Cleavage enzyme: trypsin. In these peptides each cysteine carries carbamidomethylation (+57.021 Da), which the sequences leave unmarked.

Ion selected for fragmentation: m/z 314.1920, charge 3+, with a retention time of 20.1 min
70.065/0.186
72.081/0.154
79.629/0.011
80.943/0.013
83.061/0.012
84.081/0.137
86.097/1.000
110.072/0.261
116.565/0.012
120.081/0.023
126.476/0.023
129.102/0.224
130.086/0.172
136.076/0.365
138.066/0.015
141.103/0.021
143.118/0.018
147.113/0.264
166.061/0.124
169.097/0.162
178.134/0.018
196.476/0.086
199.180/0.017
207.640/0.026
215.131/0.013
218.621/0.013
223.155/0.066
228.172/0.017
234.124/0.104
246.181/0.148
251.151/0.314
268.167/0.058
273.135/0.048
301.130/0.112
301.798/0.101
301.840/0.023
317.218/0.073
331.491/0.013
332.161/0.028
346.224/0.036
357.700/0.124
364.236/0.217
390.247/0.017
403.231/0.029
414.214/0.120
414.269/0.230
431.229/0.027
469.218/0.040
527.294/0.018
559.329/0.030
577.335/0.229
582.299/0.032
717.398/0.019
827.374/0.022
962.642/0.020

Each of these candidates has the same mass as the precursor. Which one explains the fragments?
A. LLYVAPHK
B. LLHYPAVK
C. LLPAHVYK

Answer B: LLHYPAVK.

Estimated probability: 99%
Fragment matches: 70.065 -> P immonium | 72.081 -> V immonium | 84.081 -> K-NH3 immonium | 86.097 -> L/I immonium | 110.072 -> H immonium | 129.102 -> y1-H2O | 130.086 -> y1-NH3 | 136.076 -> Y immonium | 141.103 -> int PA-CO | 147.113 -> y1 | 169.097 -> int PA | 199.180 -> a2 | 207.640 -> y4(2+) | 223.155 -> int LH-CO | 228.172 -> y2-H2O | 246.181 -> y2 | 251.151 -> int LH | 268.167 -> int PAV | 273.135 -> int HY-CO | 301.130 -> int HY | 317.218 -> y3 | 332.161 -> int YPA | 346.224 -> b3-H2O | 357.700 -> y6(2+) | 364.236 -> b3 | 414.214 -> int LHY | 414.269 -> y4 | 431.229 -> int YPAV | 469.218 -> int HYPA | 527.294 -> b4 | 577.335 -> y5